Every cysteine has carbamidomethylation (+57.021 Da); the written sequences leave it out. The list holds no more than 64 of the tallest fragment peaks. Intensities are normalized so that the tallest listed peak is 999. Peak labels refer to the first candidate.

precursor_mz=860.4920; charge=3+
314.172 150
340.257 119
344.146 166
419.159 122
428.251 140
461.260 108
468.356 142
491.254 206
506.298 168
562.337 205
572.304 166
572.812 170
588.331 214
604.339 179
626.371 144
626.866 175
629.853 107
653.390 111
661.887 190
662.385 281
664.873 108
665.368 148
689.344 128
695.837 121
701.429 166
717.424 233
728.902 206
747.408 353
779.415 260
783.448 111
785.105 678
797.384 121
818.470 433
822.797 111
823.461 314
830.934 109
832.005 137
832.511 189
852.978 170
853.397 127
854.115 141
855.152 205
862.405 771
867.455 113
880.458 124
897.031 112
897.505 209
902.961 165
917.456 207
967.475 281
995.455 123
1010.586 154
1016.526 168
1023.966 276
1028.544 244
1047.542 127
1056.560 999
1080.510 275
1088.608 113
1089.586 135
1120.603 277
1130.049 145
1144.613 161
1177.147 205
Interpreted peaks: 340.257 (b3); 428.251 (internal IKGE); 468.356 (b4); 562.337 (b10^2+); 572.812 (y10^2+); 626.371 (b11^2+); 661.887 (b12^2+); 662.385 (b12^2+ M+1); 664.873 (y12^2+); 689.344 (y6); 728.902 (y13^2+); 747.408 (y20^3+); 783.448 (b7); 785.105 (y21^3+); 822.797 (y22^3+); 832.005 (b15^2+); 832.511 (b15^2+ M+1); 897.505 (b8); 917.456 (y8); 1010.586 (b9); 1016.526 (y9); 1047.542 (y19-18^2+); 1056.560 (y19^2+); 1120.603 (y20^2+); 1144.613 (y10); 1177.147 (y21^2+)
Interpretation: IIIKGEENLLQAIKVEVEGNELK
Confidence: 99%
Mods: none; Monoisotopic mass: 2578.4582 Da; Error: -1.5 ppm; Share of listed intensity explained: 45%; Cleavages seen: 14 of 22; Observed mass: 2578.454 Da; Residues the ladder does not order: G5-E7, E16-V17, E18-K23

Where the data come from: The sample is from Flavobacterium sp. F52. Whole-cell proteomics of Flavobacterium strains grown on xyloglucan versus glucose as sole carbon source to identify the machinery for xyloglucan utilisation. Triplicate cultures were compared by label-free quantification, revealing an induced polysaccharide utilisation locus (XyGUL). Cultures harvested at mid-late growth, lysed by boiling in LDS buffer, single SDS-PAGE gel band excised, reduced/alkylated, trypsin digested; nanoLC-ESI-MS/MS on Orbitrap Fusion, 60 min gradient, 25 cm column; MaxQuant LFQ. Sample details: strain: DSM2064 (UW101); material: whole cells; medium: minimal A medium with glucose. Peptides were produced with trypsin as the protease. The mass spectrometer was Orbitrap Fusion.